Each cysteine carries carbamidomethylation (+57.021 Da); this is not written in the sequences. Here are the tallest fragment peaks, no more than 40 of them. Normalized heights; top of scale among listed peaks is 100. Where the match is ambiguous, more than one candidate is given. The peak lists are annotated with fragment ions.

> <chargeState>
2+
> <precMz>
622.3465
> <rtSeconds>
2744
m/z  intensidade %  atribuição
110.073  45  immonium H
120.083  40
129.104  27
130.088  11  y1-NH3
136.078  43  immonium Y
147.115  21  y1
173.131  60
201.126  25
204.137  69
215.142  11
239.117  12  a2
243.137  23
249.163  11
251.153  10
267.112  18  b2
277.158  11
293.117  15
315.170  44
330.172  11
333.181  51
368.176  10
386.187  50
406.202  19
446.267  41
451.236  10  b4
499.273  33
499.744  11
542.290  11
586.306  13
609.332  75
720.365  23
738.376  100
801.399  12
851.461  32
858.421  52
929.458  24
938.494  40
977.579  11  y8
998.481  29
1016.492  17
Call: HEALIQEYLK (0.90)
Modifications: none
Chemical formula: C57H90N14O17
Monoisotopic mass: 1242.6608 Da
Precursor error: +14.1 ppm
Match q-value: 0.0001
Protein match: M20/M25/M40 family metallo-hydrolase (RAK27_06580, A0AAW9K1W3)
Organism: Carnobacterium maltaromaticum
Order not shown by the fragments: H1-E2, A3-L4, I5-L9

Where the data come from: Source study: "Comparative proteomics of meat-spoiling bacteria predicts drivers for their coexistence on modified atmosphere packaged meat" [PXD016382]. Experimental condition: material: bacterial cells; medium: meat simulation medium; time: exponential growth phase. Digestion was done with trypsin. Instrument and fragmentation method: Q Exactive HF-X, HCD.